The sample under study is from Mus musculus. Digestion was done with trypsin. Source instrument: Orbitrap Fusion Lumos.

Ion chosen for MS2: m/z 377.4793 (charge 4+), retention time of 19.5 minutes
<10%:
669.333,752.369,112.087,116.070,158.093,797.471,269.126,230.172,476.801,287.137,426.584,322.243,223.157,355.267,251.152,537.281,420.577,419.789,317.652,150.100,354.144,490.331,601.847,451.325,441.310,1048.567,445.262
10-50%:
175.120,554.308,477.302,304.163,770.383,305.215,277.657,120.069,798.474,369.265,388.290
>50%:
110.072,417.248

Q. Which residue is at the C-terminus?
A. Arginine (R)

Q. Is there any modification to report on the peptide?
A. Yes, the peptide bears a TMTpro tag on the N-terminus and a TMTpro tag on K1.

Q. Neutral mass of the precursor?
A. The expression (m/z − 1.00728) × 4 evaluates to 1505.888 Da.

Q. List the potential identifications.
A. (+304.21)-K(+304.21)TDHLER
P(correct): 99%

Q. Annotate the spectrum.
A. imm(H) = 110.07 | imm(R-17) = 112.09 | y1-17 = 158.09 | y1 = 175.12 | int(HL-28) = 223.16 | int(HL) = 251.15 | y4^2 = 277.66 | y2-17 = 287.14 | y2 = 304.16 | tag ion = 305.22 | int(TDH) = 354.14 | b1^2 = 369.27 | y3 = 417.25 | b2^2 = 419.79 | b3^2 = 477.30 | y4-17 = 537.28 | y4 = 554.31 | y5 = 669.33 | y6-18 = 752.37 | y6 = 770.38

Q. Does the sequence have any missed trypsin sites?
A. Missed cleavage count: 1; located after K1.